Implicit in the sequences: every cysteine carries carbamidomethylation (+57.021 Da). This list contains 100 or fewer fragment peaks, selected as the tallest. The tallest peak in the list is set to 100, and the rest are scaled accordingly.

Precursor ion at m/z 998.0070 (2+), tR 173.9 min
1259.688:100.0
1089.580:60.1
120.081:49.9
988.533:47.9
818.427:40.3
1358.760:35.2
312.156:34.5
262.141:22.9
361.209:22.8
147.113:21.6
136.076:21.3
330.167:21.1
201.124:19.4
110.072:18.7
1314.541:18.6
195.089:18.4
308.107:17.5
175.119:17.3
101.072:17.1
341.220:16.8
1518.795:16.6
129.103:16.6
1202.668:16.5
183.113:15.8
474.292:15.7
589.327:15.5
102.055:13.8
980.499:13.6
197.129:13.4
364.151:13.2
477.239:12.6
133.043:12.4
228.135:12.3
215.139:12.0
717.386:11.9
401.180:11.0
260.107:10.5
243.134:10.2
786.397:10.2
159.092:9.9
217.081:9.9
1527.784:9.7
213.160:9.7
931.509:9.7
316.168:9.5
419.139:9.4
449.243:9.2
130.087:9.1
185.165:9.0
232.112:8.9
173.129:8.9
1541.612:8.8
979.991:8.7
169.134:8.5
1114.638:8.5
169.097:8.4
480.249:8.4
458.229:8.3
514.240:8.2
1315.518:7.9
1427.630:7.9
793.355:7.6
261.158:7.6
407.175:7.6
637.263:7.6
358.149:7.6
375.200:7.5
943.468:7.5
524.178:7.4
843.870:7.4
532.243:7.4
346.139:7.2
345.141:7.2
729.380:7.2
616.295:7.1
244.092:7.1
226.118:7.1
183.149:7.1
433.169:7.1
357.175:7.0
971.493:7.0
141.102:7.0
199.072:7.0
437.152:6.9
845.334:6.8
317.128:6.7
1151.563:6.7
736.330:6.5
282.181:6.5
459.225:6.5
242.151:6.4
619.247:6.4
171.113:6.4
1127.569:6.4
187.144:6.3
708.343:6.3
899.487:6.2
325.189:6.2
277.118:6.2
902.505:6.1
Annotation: 147.113: y1 +K, 262.141: y2 +D, 361.209: y3 +V, 474.292: y4 +I, 589.327: y5 +D, 717.386: y6 +Q, 818.427: y7 +T, 931.509: y8 +I, 988.533: y9 +G, 1089.580: y10 +T, 1202.668: y11 +L, 1259.688: y12 +G, 1358.760: y13 +V, 1518.795: y14 +C, 201.124: b2 +LS, 330.167: b3 +E, 477.239: b4 +F, 637.263: b5 +C, 736.330: b6 +V, 793.355: b7 +G, 129.103: y1-18, 130.087: y1-17, 183.113: b2-18, 312.156: b3-18, 459.225: b4-18, 173.129: a2, 449.243: a4, 708.343: a6, 171.113: GL internal, 185.165: IV-28 internal, 187.144: LT-28 internal, 197.129: LT-18 internal, 199.072: SE-18 internal, 213.160: IV internal, 215.139: LT internal, 217.081: SE internal, 232.112: CV-28 internal, 244.092: QD internal, 260.107: CV internal, 277.118: EF internal, 308.107: FC internal, 317.128: CVG internal, 345.141: TQD internal, 346.139: SEF-18 internal, 357.175: QDI internal, 364.151: SEF internal, 407.175: FCV internal, 419.139: EFC-18 internal, 437.152: EFC internal, 458.229: ITQD internal, 524.178: SEFC internal, 101.072: immonium Q, 102.055: immonium E, 120.081: immonium F, 133.043: immonium C(cam)
Candidate sequences:
  LSEFCVGLTGITQDIVDK - 99%
Formula: C87H143N21O30S; Precursor mass error: -1.8 ppm; Bond coverage: 16 of 17; Precursor neutral mass: 1993.999 Da; Stretches of unproven order: L1-S2

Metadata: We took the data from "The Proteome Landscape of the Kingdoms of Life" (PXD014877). Sample conditions: organism: Gallus gallus; fraction: high-pH fraction 7. For digestion, trypsin was used. Spectra were recorded on Q Exactive using HCD fragmentation.